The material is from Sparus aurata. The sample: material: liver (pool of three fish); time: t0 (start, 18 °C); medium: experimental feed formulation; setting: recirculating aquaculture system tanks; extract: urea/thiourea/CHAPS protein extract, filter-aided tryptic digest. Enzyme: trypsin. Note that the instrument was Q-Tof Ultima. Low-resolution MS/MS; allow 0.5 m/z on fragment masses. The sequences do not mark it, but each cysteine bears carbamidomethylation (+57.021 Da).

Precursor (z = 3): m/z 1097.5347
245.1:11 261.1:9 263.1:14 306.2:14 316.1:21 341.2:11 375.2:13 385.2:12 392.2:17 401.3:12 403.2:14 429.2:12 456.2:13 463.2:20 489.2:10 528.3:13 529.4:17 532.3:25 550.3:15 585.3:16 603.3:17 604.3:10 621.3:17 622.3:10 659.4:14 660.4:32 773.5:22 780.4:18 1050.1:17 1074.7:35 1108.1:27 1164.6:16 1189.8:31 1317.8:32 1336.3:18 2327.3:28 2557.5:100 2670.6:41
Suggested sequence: SAFDEAITELDSLSEDSYKDSTLIMQLLR [very likely, 90%]
Mods: none | Calculated mass: 3289.5912 Da | Backbone bonds with an ion: 13 of 28 | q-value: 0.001 | Source protein: 14-3-3 protein epsilon (YWHAE, A0A671U3Q7) | Location: 197-225 | Taxon: Sparus aurata | Order taken from the database: S1-F3, D4-E5, T8-E9, L10-D11, S12-Y18, S21-L23, L27-R29
Fragment annotation: b3 at 306.2, y3 at 401.3, b4-H2O at 403.2, y4 at 529.4, b5-H2O at 532.3, b5 at 550.3, b6-H2O at 603.3, b6 at 621.3, y11++ at 659.4, y5 at 660.4, y6 at 773.5, y18++ at 1050.1, y9 at 1074.7, y10 at 1189.8, y11 at 1317.8, y20 at 2327.3, y22 at 2557.5, y23 at 2670.6